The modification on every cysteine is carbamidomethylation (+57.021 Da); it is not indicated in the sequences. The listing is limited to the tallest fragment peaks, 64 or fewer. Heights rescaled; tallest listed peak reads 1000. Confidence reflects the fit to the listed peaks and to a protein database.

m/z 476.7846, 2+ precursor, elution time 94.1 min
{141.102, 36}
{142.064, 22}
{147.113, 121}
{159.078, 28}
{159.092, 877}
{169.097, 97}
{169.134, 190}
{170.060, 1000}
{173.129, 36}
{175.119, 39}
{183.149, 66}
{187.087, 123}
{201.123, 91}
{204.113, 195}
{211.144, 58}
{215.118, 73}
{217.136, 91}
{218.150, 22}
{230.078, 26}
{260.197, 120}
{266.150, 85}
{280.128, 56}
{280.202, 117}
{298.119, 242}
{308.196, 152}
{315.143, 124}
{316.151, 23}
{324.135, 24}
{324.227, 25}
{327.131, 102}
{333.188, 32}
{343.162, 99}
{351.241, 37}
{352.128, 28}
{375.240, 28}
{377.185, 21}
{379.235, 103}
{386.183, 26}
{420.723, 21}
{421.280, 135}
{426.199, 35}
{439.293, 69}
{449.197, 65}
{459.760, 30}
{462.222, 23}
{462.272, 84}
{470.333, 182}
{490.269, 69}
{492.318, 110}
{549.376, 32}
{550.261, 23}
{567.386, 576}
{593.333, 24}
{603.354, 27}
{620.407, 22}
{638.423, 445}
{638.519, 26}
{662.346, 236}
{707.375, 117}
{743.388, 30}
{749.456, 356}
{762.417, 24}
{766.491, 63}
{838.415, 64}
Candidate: WQAPPILK
Match confidence: almost certain, 99%
Modified residues: none
Precursor error: +0.5 ppm
Share of listed intensity explained: 51%
Bond coverage: 5 of 7
Protein: Glutamine-dependent NAD(+) synthetase (nadE, A0A1Z3N3V3)
Position in protein: 512-519
Species: Bdellovibrio bacteriovorus
Stretches of unproven order: W1-Q2, P5-I6
Peak annotations:
{141.102, 36} = internal-AP-CO
{142.064, 22} = ?
{147.113, 121} = y1
{159.078, 28} = ?
{159.092, 877} = imm. W
{169.097, 97} = internal-AP
{169.134, 190} = ?
{170.060, 1000} = ?
{173.129, 36} = ?
{175.119, 39} = ?
{183.149, 66} = internal-PI-CO
{187.087, 123} = ?
{201.123, 91} = ?
{204.113, 195} = ?
{211.144, 58} = internal-PI
{215.118, 73} = ?
{217.136, 91} = ?
{218.150, 22} = ?
{230.078, 26} = ?
{260.197, 120} = y2
{266.150, 85} = internal-APP
{280.128, 56} = ?
{280.202, 117} = ?
{298.119, 242} = b2-NH3
{308.196, 152} = internal-PPI
{315.143, 124} = b2
{316.151, 23} = ?
{324.135, 24} = ?
{324.227, 25} = internal-PIL
{327.131, 102} = ?
{333.188, 32} = ?
{343.162, 99} = ?
{351.241, 37} = ?
{352.128, 28} = ?
{375.240, 28} = ?
{377.185, 21} = ?
{379.235, 103} = internal-APPI
{386.183, 26} = b3
{420.723, 21} = ?
{421.280, 135} = internal-PPIL
{426.199, 35} = ?
{439.293, 69} = ?
{449.197, 65} = ?
{459.760, 30} = ?
{462.222, 23} = ?
{462.272, 84} = ?
{470.333, 182} = y4
{490.269, 69} = ?
{492.318, 110} = ?
{549.376, 32} = ?
{550.261, 23} = ?
{567.386, 576} = y5
{593.333, 24} = ?
{603.354, 27} = ?
{620.407, 22} = ?
{638.423, 445} = y6
{638.519, 26} = ?
{662.346, 236} = ?
{707.375, 117} = ?
{743.388, 30} = ?
{749.456, 356} = y7-NH3
{762.417, 24} = ?
{766.491, 63} = ?
{838.415, 64} = ?

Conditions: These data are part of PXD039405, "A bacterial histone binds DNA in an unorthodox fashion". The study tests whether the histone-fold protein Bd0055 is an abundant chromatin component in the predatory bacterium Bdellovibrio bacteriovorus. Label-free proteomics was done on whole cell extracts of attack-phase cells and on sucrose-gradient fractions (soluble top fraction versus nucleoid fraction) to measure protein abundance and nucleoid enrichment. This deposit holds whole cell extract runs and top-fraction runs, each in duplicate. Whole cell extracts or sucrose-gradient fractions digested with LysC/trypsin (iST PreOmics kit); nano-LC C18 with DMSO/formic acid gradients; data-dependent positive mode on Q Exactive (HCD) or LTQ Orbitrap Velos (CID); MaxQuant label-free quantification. Conditions of this sample: organism: Bdellovibrio bacteriovorus; material: cells; extract: whole cell extract; method: Q Exactive, HCD, 120 min gradient. Proteins were cut into peptides with trypsin. For these spectra the fragmentation method was HCD.